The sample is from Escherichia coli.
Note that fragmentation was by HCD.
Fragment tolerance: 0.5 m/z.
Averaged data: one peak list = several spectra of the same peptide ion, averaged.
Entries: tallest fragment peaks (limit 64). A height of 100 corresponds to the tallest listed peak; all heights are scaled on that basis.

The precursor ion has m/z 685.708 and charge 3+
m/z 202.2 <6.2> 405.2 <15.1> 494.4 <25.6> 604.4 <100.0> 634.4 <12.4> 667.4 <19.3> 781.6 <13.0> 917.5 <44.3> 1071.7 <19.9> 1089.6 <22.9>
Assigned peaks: b4-H2O at 405.2; b5 at 494.4; y5 at 604.4; b14 2+ or b7-H2O at 634.4; y16 2+ at 781.6; y8 at 917.5; y10-H2O at 1071.7; y10 at 1089.6
Match: IPVIAGTGAN[+0.9840]ATAEAISLTQR [90%]
Chemical formula: C88H151N25O31 | Calculated monoisotopic mass: 2054.1008 Da | Share of listed intensity explained: 91% | Bond coverage: 4 of 20 | From protein: 4-hydroxy-tetrahydrodipicolinate synthase (dapA, P0A6L2) | Location: 71-91 | Species: Escherichia coli | Order not fixed by the main ion series: I1-A5, G6-A11, T12-A13, E14-I16, S17-R21